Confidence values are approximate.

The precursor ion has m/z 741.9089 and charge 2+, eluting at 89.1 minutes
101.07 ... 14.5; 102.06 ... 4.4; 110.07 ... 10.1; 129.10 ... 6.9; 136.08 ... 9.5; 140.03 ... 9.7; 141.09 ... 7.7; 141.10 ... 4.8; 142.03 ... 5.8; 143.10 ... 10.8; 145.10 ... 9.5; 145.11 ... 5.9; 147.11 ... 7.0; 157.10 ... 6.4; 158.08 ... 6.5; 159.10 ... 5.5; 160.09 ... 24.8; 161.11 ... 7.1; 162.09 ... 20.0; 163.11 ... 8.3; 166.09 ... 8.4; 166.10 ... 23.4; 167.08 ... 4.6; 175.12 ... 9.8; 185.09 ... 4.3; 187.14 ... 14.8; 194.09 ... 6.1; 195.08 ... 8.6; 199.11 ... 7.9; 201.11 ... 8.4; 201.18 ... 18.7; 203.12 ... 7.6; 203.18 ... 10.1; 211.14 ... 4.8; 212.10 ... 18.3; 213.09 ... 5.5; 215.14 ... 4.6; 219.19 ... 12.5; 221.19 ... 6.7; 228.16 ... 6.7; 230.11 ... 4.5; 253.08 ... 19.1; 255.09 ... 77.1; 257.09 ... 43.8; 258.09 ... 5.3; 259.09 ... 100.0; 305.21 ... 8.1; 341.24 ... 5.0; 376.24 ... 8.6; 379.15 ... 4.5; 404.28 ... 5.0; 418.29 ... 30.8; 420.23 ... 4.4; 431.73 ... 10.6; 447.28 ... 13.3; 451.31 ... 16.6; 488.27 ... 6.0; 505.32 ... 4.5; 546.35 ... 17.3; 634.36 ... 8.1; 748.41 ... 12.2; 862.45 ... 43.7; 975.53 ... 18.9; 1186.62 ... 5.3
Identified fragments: y1+ +F 166.09, b1+ +[iTRAQ8plex]-L 418.29, b2+ +S 505.32, b3+ +E 634.36, b4+ +N 748.41, b5+ +N 862.45, b6+ +I 975.53, b8-H2O+ 1186.62, Imm-Q 101.07, Imm-E 102.06, intact tag 305.21
Peptide call: [iTRAQ8plex]-LSENNIQTIF [confident]
Precursor error: -0.0 ppm | Explained intensity: 19% | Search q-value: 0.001 | Organism: Homo sapiens | Order taken from the database: Q7-I9

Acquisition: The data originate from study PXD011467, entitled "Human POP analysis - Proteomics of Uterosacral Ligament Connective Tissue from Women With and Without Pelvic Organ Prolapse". Organism(s): Homo sapiens. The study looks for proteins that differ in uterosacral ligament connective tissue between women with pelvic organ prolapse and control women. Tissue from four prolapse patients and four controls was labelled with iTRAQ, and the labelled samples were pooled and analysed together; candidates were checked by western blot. Cleaved with trypsin. Run on Q Exactive.